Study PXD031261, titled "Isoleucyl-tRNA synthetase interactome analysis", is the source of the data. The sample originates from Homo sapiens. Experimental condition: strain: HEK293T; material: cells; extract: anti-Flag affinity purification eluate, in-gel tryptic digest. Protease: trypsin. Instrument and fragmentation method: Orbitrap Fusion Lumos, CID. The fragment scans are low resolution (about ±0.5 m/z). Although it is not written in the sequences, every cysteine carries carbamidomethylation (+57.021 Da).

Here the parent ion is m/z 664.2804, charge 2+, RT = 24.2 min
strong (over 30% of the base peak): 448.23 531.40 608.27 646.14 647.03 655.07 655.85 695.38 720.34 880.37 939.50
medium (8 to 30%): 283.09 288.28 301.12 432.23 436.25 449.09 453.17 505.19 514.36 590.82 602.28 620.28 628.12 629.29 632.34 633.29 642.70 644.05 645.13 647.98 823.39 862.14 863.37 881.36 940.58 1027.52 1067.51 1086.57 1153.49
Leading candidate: [Formyl]-GSQFGQSCCLR
Assignment confidence: fairly high
Modified residues: formylation on the N-terminus | Calculated mass: 1326.5445 Da | Precursor error: +1.3 ppm | Share of listed intensity explained: 44% | Cleavages seen: 7 of 10 | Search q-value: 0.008 | Protein: Bifunctional glutamate/proline--tRNA ligase (EPRS1, P07814) | Precursor neutral mass: 1326.546 Da | Order not fixed by the main ion series: G1-Q3
Ion assignments: {"y5": 695.38, "y3 or b4": 448.23, "y7": 880.37, "precursor-H2O^2": 655.07, "b7": 720.34, "y4": 608.27, "b5": 505.19, "y6": 823.39, "b3-H2O": 283.09, "y7 iso1": 881.36, "b3": 301.12, "y8": 1027.52, "y8^2": 514.36, "b8-NH3 or y7-NH3": 863.37, "b10": 1153.49, "y2": 288.28}